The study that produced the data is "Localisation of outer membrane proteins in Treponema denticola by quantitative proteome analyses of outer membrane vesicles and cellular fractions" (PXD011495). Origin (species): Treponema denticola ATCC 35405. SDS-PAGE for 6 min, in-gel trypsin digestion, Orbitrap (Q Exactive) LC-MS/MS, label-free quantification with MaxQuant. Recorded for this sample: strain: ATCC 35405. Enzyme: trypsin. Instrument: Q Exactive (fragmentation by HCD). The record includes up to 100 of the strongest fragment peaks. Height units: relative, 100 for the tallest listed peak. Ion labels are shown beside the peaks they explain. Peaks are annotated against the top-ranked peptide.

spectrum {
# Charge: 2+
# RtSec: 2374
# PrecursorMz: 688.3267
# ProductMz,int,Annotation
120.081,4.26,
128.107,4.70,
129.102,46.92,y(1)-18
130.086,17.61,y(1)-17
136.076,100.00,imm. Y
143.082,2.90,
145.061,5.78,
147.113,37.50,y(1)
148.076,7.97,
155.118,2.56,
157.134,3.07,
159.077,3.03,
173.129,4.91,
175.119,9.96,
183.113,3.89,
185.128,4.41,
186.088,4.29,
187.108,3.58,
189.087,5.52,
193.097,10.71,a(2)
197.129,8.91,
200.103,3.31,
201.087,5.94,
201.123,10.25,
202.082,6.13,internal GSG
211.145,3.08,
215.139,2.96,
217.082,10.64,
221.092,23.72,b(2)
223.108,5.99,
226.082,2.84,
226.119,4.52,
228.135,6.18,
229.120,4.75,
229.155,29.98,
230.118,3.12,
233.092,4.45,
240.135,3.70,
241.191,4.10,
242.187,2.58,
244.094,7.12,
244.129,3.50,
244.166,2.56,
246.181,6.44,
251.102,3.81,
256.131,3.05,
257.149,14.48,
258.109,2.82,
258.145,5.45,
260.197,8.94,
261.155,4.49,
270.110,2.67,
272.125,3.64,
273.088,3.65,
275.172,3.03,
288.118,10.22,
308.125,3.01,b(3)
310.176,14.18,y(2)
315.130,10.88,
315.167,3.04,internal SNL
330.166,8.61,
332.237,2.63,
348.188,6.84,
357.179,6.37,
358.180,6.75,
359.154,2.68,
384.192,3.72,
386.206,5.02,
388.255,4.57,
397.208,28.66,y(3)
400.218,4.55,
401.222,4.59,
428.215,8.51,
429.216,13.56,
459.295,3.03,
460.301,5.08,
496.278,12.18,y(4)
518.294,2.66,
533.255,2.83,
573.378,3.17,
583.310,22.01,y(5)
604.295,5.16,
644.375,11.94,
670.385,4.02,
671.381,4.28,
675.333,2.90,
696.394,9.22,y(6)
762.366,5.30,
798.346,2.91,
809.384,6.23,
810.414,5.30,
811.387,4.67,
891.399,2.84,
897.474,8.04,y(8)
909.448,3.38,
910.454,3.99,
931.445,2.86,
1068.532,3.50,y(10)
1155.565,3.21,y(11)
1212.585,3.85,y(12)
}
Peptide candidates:
1. YGSGNSNLSVSYK, secure
PTMs: none
Elemental formula: C59H90N16O22
Calculated mass: 1374.6416 Da
Precursor error: -2.0 ppm
Intensity explained: 44%
Protein: CopG family transcriptional regulator (TDE_1962, Q73LA3)
Organism: Treponema denticola
Observed mass: 1374.639 Da
Residues the ladder does not order: G4-N5, S6-N7